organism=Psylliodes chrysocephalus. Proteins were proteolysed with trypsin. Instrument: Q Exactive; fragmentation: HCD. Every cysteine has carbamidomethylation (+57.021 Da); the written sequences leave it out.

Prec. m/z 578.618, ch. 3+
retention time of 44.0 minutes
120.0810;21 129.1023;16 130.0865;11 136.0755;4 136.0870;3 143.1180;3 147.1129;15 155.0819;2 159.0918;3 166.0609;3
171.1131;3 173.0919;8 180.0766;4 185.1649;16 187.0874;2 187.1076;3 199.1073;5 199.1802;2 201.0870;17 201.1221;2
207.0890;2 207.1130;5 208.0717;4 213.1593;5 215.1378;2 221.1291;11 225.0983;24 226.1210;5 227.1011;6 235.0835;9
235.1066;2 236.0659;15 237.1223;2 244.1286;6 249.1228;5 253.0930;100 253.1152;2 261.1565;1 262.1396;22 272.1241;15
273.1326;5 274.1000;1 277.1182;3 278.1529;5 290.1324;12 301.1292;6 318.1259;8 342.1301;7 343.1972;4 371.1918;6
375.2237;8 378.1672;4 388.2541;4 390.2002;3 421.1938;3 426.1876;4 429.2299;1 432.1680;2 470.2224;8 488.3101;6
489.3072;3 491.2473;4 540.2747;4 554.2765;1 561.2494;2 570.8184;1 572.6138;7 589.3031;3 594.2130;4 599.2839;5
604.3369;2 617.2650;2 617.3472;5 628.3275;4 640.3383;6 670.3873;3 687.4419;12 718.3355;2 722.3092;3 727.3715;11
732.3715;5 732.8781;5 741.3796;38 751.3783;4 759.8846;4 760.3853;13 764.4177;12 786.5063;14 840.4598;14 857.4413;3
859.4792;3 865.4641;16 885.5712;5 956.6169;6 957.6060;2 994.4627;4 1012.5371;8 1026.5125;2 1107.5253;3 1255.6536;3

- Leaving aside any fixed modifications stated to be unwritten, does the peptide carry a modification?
  Negative.

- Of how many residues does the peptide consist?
  Residue count: 14.

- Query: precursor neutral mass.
  1732.832 Da, which is the difference m/z − 1.00728 multiplied by 3.

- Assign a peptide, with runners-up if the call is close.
  DHPEDKFTFELIDK
Chance of being right: 0.99

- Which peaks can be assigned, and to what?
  {"147.1129": "y1", "262.1396": "y2", "375.2237": "y3", "488.3101": "y4", "617.3472": "y5", "764.4177": "y6", "865.4641": "y7", "1012.5371": "y8", "570.8184": "y9++", "1255.6536": "y10", "628.3275": "y10++", "741.3796": "y12++", "540.2747": "y13+++", "253.0930": "b2", "594.2130": "b5", "722.3092": "b6", "129.1023": "y1-H2O", "130.0865": "y1-NH3", "244.1286": "y2-H2O", "732.3715": "y12-H2O++", "235.0835": "b2-H2O", "426.1876": "b7-H2O++", "225.0983": "a2", "572.6138": "parent-H2O+++", "199.1073": "internal-PE-CO", "221.1291": "internal-FT-CO", "227.1011": "internal-PE", "249.1228": "internal-FT", "277.1182": "internal-FE", "342.1301": "internal-PED", "378.1672": "internal-TFE", "390.2002": "internal-FEL", "470.2224": "internal-PEDK", "491.2473": "internal-TFEL", "718.3355": "internal-PEDKFT", "120.0810": "imm. F", "732.8781": "y12-H2O++ iso1"}